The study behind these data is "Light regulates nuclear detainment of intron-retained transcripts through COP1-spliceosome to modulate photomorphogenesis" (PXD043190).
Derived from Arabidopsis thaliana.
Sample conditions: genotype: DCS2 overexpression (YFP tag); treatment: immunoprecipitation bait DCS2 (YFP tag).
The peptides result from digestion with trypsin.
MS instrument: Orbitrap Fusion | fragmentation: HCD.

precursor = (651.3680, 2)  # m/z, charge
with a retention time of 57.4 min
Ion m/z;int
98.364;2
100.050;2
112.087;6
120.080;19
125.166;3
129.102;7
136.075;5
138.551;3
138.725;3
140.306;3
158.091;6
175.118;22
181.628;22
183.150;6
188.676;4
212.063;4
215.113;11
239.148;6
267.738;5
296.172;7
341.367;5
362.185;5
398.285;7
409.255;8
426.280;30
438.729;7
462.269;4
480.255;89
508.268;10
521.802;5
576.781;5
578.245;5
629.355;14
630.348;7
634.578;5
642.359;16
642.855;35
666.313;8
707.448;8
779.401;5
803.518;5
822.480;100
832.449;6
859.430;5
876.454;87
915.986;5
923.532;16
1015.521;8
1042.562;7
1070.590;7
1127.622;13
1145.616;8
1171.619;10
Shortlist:
#1 IGVRPIADTFGR: 99%
Monoisotopic mass: 1300.7252 Da
Precursor mass error: -2.9 ppm
Matched intensity: 77%
Measured neutral mass: 1300.721 Da
Cleavage: one end was not made by the enzyme
Fragment matches:
b8 822.480
y4 480.255
y8 876.454
precursor-NH3++ 642.855
b4 426.280
y1 175.118
imm. F 120.080
precursor-H2O++ 642.359
b9 923.532
b11 1127.622
y2-NH3 215.113
y9-NH3++ 508.268
y11-NH3 1171.619
b7 707.448
y9-NH3 1015.521
b4-NH3 409.255
y6 666.313
y8++ 438.729
a4 398.285
b10 1070.590
y1-NH3 158.091
imm. R-NH3 112.087
y3-NH3 362.185
y7 779.401
y8-NH3 859.430
b9++ 462.269